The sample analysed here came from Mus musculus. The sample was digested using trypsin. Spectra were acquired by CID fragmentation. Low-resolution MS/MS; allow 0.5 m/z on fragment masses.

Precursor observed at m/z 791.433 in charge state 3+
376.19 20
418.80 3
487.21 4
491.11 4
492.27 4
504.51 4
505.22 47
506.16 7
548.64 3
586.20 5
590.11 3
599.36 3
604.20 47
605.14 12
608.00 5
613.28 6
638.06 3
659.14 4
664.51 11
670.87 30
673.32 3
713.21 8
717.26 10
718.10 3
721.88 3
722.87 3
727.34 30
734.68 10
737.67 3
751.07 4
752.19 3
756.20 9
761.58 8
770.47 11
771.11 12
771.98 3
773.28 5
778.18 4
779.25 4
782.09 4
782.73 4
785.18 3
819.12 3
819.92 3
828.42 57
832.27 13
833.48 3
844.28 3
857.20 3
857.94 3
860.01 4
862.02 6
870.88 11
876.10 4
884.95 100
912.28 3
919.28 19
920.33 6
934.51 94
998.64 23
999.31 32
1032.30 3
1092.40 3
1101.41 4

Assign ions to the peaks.
884.95: b13++
934.51: b14++
828.42: b12++
505.22: y2
604.20: y3
999.31: b15++
727.34: b10++
670.87: b9++
376.19: y1
919.28: y6
832.27: y5
605.14: y3 isotope
771.11: b11++
717.26: y4
761.58: b11-H2O++
506.16: y2 isotope
920.33: y6 isotope
613.28: b8++
586.20: y3-H2O
718.10: y4 isotope
1032.30: y7

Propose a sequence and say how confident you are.
(+229.16)-HQNNIFIEDISDIVEK(+229.16)
ID confidence: 99%

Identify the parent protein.
Rho guanine nucleotide exchange factor 26 (Arhgef26, D3YYY8), residues 503 to 518.

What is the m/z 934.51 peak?
Identity of m/z 934.51: b14++ - the first 14 residues (HQNNIFIEDISDIV), charge 2+.

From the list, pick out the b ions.
b8, b9, b10, b11, b12, b13, b14 and b15.